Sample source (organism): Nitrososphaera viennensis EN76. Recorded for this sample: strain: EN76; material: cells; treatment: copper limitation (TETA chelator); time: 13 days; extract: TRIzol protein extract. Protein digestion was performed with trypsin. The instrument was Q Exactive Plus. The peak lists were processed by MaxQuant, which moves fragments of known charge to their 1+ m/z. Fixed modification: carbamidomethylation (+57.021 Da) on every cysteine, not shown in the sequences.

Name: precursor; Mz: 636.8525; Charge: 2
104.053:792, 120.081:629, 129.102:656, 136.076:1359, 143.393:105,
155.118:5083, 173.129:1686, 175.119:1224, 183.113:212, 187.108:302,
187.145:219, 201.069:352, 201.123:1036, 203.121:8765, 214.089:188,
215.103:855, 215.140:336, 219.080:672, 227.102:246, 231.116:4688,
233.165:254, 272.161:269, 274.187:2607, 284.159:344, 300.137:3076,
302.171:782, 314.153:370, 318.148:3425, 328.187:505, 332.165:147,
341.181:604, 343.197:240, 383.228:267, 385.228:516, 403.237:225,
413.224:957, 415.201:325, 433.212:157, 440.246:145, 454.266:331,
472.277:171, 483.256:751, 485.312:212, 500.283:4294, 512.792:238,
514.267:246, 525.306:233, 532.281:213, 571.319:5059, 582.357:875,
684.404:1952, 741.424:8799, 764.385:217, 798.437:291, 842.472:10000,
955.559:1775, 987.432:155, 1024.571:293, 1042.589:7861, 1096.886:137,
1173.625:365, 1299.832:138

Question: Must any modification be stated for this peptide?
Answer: None.

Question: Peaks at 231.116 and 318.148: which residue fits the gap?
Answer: Difference 87.032, in line with serine (S) (residue mass 87.032).

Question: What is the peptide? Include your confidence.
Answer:
* VMSLTGLAPEVR (0.99)

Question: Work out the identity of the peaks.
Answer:
mz,ion
104.053,M immonium
173.129,internal SL-CO
175.119,y1
183.113,internal SL-H2O
187.145,internal LT-CO
201.069,internal MS-H2O
201.123,internal SL
203.121,a2
215.140,internal LT
219.080,internal MS
227.102,internal PE
231.116,b2
272.161,internal LTG
274.187,y2
284.159,internal SLT-H2O
300.137,b3-H2O
302.171,internal SLT
314.153,internal MSL-H2O
318.148,b3
332.165,internal MSL
343.197,internal TGLA
413.224,b4-H2O
433.212,internal MSLT
483.256,y4-NH3
500.283,y4
512.792,y10-H2O 2+
514.267,b5-H2O
532.281,b5
571.319,y5
684.404,y6
741.424,y7
842.472,y8
955.559,y9
1024.571,y10-H2O
1042.589,y10
1173.625,y11

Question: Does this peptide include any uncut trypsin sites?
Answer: Count: 0.